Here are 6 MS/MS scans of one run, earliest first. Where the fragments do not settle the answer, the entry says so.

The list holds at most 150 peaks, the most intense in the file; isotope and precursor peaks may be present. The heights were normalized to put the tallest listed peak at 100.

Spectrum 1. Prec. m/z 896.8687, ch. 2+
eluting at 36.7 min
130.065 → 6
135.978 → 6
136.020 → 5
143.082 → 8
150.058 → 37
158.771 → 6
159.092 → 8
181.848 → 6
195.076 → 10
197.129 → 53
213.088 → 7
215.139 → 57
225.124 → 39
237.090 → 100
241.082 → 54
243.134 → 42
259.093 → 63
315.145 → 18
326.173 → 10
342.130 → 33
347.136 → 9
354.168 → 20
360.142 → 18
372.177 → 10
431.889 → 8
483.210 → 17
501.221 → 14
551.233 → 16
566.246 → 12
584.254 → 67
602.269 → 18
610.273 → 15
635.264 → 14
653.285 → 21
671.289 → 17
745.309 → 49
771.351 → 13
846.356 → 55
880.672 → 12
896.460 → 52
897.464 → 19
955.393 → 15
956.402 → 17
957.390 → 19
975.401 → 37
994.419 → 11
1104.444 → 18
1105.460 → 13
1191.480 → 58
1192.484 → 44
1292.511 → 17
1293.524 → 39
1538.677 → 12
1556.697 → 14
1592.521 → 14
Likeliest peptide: ELEETSEETGHWQSM - very strong
Modifications: none; Monoisotopic mass: 1791.7258 Da; Intensity explained: 70%; Cleavages seen: 11 of 14; Source protein: Cingulin (CGN, Q9P2M7); Position in protein: 560-574
Peak identities:
m/z 237.090: y2
m/z 584.254: b5-18
m/z 259.093: internal EE
m/z 1191.480: y10
m/z 215.139: a2
m/z 846.356: y7
m/z 241.082: internal EE-18
m/z 745.309: y6
m/z 1192.484: y10 M+1
m/z 243.134: b2
m/z 225.124: b2-18
m/z 975.401: y8
m/z 150.058: y1
m/z 342.130: internal EET-18
m/z 354.168: b3-18
m/z 957.390: y8-18
m/z 360.142: internal EET
m/z 602.269: b5
m/z 1104.444: y9
m/z 315.145: internal WQ
m/z 671.289: b6-18
m/z 1292.511: y11
m/z 483.210: b4-18
m/z 551.233: y4
m/z 501.221: b4
m/z 372.177: b3
m/z 347.136: y3-18
m/z 159.092: Imm-W

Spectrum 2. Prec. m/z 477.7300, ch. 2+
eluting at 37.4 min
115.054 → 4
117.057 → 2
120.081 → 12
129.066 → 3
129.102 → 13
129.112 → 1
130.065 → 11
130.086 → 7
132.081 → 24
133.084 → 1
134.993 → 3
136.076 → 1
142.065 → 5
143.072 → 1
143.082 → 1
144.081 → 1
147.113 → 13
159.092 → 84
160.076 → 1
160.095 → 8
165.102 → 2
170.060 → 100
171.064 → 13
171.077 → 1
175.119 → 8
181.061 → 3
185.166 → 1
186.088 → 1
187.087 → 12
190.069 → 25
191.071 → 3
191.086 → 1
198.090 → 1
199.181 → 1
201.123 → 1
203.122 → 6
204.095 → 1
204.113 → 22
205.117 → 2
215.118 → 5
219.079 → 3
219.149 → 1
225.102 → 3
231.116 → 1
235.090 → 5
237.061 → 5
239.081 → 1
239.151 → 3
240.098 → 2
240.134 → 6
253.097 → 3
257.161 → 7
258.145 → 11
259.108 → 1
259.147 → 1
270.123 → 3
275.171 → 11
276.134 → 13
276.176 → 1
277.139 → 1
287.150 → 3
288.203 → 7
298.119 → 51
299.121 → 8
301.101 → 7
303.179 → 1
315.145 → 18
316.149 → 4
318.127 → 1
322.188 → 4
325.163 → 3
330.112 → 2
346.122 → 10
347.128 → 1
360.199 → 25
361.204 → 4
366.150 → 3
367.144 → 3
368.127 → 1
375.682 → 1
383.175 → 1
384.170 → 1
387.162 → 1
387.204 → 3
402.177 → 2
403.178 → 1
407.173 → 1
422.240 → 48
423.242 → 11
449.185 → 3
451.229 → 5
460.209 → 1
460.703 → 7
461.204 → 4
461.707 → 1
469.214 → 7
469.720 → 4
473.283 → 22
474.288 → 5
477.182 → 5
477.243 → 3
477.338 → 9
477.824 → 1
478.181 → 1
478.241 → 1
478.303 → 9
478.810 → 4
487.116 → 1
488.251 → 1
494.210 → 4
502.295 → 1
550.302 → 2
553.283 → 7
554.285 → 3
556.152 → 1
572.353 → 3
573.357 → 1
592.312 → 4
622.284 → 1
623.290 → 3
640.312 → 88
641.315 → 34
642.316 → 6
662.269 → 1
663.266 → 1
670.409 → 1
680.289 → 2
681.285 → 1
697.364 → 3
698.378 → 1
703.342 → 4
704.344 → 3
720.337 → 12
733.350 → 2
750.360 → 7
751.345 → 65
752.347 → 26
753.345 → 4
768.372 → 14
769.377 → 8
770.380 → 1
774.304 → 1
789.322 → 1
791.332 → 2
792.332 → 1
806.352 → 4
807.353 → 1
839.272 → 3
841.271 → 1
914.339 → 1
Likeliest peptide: WQSMFQK - very strong
Modifications: none; Monoisotopic mass: 953.4429 Da; Intensity explained: 54%; Cleavages seen: 6 of 6; Source protein: Cingulin (CGN, Q9P2M7); Position in protein: 571-577
Peak identities:
m/z 640.312: y5
m/z 159.092: Imm-W
m/z 751.345: y6-17
m/z 298.119: b2-17
m/z 422.240: y3
m/z 641.315: y5 M+1
m/z 752.347: y6-17 M+1
m/z 315.145: b2
m/z 768.372: y6
m/z 129.102: y1-18
m/z 276.134: internal FQ
m/z 147.113: y1
m/z 120.081: Imm-F
m/z 258.145: y2-17
m/z 275.171: y2
m/z 423.242: y3 M+1
m/z 299.121: b2-17 M+1
m/z 769.377: y6 M+1
m/z 160.095: Imm-W M+1
m/z 553.283: y4
m/z 469.214: prec-17(2+)
m/z 130.086: y1-17
m/z 750.360: y6-18
m/z 257.161: y2-18
m/z 642.316: y5 M+2
m/z 494.210: internal QSMF
m/z 469.720: prec-17(2+) M+1
m/z 753.345: y6-17 M+2
m/z 316.149: b2 M+1
m/z 366.150: internal SMF
m/z 219.079: internal SM
m/z 287.150: a2
m/z 623.290: y5-17
m/z 554.285: y4 M+1
m/z 402.177: b3
m/z 680.289: b5
m/z 277.139: internal FQ M+1
m/z 259.147: y2-17 M+1
m/z 375.682: y6-18(2+)
m/z 407.173: internal MFQ
m/z 384.170: b3-18
m/z 191.086: internal SM-28
m/z 770.380: y6 M+2
m/z 403.178: b3 M+1
m/z 276.176: y2 M+1

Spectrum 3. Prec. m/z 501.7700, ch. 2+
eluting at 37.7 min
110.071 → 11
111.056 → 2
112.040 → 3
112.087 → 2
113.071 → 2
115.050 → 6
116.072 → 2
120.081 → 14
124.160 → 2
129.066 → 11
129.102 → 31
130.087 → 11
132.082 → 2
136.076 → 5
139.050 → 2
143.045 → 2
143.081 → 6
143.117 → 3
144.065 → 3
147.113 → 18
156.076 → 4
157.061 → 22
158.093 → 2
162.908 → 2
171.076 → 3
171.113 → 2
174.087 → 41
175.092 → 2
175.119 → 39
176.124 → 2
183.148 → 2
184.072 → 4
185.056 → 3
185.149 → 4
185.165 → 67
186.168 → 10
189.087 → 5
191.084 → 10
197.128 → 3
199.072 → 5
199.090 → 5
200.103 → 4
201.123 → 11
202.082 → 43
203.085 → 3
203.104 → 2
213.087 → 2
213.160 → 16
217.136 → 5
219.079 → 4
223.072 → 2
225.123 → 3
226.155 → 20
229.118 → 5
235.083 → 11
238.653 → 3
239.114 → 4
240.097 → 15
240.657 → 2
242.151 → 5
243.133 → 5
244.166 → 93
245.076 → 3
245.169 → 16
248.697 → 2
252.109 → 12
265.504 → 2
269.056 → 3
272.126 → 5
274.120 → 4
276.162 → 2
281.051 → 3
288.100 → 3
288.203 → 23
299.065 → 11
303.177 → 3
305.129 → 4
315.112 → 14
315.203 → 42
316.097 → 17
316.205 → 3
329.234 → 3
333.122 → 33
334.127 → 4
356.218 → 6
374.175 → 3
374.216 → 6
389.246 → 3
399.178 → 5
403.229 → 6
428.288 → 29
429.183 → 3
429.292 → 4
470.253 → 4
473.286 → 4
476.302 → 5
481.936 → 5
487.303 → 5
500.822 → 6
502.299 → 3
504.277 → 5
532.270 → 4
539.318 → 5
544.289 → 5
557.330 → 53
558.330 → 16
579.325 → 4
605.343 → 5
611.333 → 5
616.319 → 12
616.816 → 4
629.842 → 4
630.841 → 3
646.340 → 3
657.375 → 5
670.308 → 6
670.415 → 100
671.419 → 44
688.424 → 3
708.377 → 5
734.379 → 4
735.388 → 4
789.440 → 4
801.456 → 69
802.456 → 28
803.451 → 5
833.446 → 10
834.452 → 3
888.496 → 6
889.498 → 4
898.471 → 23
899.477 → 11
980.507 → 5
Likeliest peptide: NSMLELAPK - very strong
Modifications: none; Monoisotopic mass: 1001.5216 Da; Intensity explained: 56%; Cleavages seen: 7 of 8; Source protein: Cingulin (CGN, Q9P2M7); Position in protein: 154-162
Peak identities:
m/z 670.415: y6
m/z 244.166: y2
m/z 801.456: y7
m/z 557.330: y5
m/z 671.419: y6 M+1
m/z 202.082: b2
m/z 315.203: y3
m/z 174.087: a2
m/z 333.122: b3
m/z 129.102: y1-18
m/z 428.288: y4
m/z 802.456: y7 M+1
m/z 226.155: y2-18
m/z 147.113: y1
m/z 316.097: b3-17
m/z 245.169: y2 M+1
m/z 558.330: y5 M+1
m/z 315.112: b3-18
m/z 130.087: y1-17
m/z 191.084: internal SM-28
m/z 356.218: internal LEL
m/z 243.133: internal LE
m/z 539.318: y5-18
m/z 305.129: a3
m/z 429.292: y4 M+1
m/z 219.079: internal SM
m/z 184.072: b2-18
m/z 334.127: b3 M+1
m/z 203.085: b2 M+1
m/z 374.175: internal MLE
m/z 316.205: y3 M+1
m/z 429.183: b4-17
m/z 225.123: internal LE-18
m/z 185.056: b2-17
m/z 175.092: a2 M+1

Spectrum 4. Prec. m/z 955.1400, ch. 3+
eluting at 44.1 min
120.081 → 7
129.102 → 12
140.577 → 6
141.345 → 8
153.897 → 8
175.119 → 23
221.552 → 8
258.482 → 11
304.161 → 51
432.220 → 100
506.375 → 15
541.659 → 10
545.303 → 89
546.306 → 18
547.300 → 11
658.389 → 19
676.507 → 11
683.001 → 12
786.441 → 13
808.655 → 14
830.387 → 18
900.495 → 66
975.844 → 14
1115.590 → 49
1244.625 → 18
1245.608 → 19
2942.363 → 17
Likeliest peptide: ASSEGFQ[Deamidated]KPSASLSQLESQNQLLQER - weak or ASSEGFQKPSASLSQ[Deamidated]LESQNQLLQER - weak or ASSEGFQKPSASLSQLESQNQLLQER picked at isotope +1 - very weak
Source protein: Cingulin (CGN, Q9P2M7); Position in protein: 1035-1060
Peak identities (first sequence):
m/z 432.220: y3
m/z 545.303: y4
m/z 900.495: y7
m/z 304.161: y2
m/z 1115.590: y9
m/z 175.119: y1
m/z 658.389: y5
m/z 546.306: y4 M+1
m/z 1244.625: y10
m/z 786.441: y6
m/z 120.081: Imm-F

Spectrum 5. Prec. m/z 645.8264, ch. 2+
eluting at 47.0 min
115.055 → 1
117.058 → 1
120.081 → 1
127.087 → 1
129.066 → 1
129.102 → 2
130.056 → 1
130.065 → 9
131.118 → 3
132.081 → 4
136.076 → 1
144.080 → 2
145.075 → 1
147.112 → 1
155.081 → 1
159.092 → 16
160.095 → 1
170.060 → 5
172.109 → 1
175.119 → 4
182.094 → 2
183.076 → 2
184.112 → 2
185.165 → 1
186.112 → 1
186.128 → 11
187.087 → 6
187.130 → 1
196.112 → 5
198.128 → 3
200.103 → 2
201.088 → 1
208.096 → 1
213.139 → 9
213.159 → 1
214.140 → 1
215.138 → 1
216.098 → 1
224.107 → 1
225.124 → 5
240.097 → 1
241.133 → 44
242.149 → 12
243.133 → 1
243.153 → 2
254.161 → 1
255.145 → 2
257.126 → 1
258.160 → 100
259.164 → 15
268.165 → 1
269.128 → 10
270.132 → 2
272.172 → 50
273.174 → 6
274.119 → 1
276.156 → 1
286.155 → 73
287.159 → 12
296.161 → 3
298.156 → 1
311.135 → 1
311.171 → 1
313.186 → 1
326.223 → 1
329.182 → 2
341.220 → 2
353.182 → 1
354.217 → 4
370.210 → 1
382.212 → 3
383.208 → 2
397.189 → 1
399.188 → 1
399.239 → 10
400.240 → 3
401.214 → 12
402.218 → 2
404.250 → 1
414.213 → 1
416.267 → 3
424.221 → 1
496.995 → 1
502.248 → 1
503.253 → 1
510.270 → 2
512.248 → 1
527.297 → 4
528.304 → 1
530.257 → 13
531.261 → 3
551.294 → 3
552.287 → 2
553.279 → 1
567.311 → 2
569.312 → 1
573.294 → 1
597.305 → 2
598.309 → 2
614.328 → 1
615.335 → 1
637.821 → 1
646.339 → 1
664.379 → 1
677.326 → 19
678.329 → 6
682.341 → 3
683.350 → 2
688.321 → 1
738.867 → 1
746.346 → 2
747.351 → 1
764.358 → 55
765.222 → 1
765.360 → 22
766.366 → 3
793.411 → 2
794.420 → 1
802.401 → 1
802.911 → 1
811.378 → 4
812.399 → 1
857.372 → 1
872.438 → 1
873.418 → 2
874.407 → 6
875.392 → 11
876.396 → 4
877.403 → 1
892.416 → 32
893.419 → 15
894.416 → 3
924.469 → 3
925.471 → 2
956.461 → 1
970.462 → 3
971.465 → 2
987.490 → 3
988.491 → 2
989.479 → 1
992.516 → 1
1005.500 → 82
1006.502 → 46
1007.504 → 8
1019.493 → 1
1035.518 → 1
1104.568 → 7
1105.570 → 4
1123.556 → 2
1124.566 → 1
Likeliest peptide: WVLQSFEEPR - very strong
Modifications: none; Monoisotopic mass: 1289.6404 Da; Intensity explained: 77%; Cleavages seen: 9 of 9; Source protein: Cingulin (CGN, Q9P2M7); Position in protein: 272-281
Peak identities:
m/z 258.160: a2
m/z 1005.500: y8
m/z 286.155: b2
m/z 764.358: y6
m/z 272.172: y2
m/z 1006.502: y8 M+1
m/z 892.416: y7
m/z 765.360: y6 M+1
m/z 677.326: y5
m/z 159.092: Imm-W
m/z 893.419: y7 M+1
m/z 259.164: a2 M+1
m/z 530.257: y4
m/z 401.214: y3
m/z 287.159: b2 M+1
m/z 242.149: internal LQ
m/z 875.392: y7-17
m/z 399.239: b3
m/z 1007.504: y8 M+2
m/z 1104.568: y9
m/z 678.329: y5 M+1
m/z 273.174: y2 M+1
m/z 874.407: y7-18
m/z 1105.570: y9 M+1
m/z 876.396: y7-17 M+1
m/z 175.119: y1
m/z 527.297: b4
m/z 531.261: y4 M+1
m/z 766.366: y6 M+2
m/z 400.240: b3 M+1
m/z 987.490: y8-18
m/z 894.416: y7 M+2
m/z 597.305: b5-17
m/z 255.145: y2-17
m/z 383.208: y3-18
m/z 510.270: b4-17
m/z 341.220: internal VLQ
m/z 329.182: internal LQS
m/z 746.346: y6-18
m/z 988.491: y8-18 M+1
m/z 402.218: y3 M+1
m/z 873.418: b7-17
m/z 243.153: internal LQ M+1
m/z 598.309: b5-17 M+1
m/z 528.304: b4 M+1
m/z 213.159: internal VL
m/z 503.253: y8(2+)
m/z 512.248: y4-18
m/z 614.328: b5
m/z 120.081: Imm-F
m/z 185.165: internal VL-28
m/z 254.161: y2-18
m/z 160.095: Imm-W M+1
m/z 877.403: y7-17 M+2
m/z 311.171: internal LQS-18
m/z 615.335: b5 M+1
m/z 747.351: y6-18 M+1
m/z 216.098: internal QS
m/z 872.438: b7-18

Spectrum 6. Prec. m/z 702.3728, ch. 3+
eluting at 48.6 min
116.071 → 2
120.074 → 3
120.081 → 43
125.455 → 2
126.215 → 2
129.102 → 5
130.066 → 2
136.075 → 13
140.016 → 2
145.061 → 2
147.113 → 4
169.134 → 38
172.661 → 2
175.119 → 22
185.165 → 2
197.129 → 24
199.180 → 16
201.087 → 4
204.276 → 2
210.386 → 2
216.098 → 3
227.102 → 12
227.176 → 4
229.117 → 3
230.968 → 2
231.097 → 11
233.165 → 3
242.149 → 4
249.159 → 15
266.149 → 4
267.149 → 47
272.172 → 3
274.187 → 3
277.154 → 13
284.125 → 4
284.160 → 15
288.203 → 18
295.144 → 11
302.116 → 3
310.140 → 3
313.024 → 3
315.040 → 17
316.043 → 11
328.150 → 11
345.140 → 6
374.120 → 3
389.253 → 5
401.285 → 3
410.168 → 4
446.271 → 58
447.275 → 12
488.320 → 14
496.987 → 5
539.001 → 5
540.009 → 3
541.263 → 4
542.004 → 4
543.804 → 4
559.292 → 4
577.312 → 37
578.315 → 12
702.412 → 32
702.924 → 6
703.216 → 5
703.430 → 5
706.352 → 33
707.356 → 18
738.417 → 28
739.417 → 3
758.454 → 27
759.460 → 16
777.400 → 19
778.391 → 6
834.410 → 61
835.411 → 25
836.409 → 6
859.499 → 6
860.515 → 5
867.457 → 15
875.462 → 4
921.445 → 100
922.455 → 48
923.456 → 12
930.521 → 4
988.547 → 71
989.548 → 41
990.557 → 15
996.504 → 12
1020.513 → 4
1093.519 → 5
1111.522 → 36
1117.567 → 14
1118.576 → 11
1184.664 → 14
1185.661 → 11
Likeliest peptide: VQ[Deamidated]IRFITEPVSGAEMGTLR - very strong
Modifications: deamidation on Q2; Monoisotopic mass: 2104.0987 Da; Intensity explained: 68%; Cleavages seen: 14 of 18; Source protein: Cingulin (CGN, Q9P2M7); Position in protein: 18-36
Peak identities:
m/z 921.445: y9
m/z 988.547: b8
m/z 834.410: y8
m/z 446.271: y4
m/z 922.455: y9 M+1
m/z 120.081: Imm-F
m/z 989.548: b8 M+1
m/z 169.134: internal PV-28
m/z 577.312: y5
m/z 706.352: y6
m/z 758.454: b6
m/z 835.411: y8 M+1
m/z 197.129: internal PV
m/z 175.119: y1
m/z 777.400: y7
m/z 707.356: y6 M+1
m/z 288.203: y2
m/z 759.460: b6 M+1
m/z 284.160: internal PVS
m/z 990.557: b8 M+2
m/z 1117.567: y11
m/z 1184.664: b10
m/z 578.315: y5 M+1
m/z 923.456: y9 M+2
m/z 227.102: internal EP
m/z 447.275: y4 M+1
m/z 231.097: internal TE
m/z 1185.661: b10 M+1
m/z 328.150: internal TEP
m/z 1118.576: y11 M+1
m/z 836.409: y8 M+2
m/z 859.499: b7
m/z 345.140: internal SGAE
m/z 389.253: y3
m/z 201.087: internal AE
m/z 1020.513: y10
m/z 559.292: y11(2+)
m/z 266.149: internal PVS-18
m/z 541.263: internal PVSGAE
m/z 216.098: internal SGA
m/z 310.140: internal TEP-18
m/z 229.117: b2
m/z 145.061: internal SG

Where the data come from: In terms of species, the sample is from Homo sapiens. Fragment ions were generated by HCD.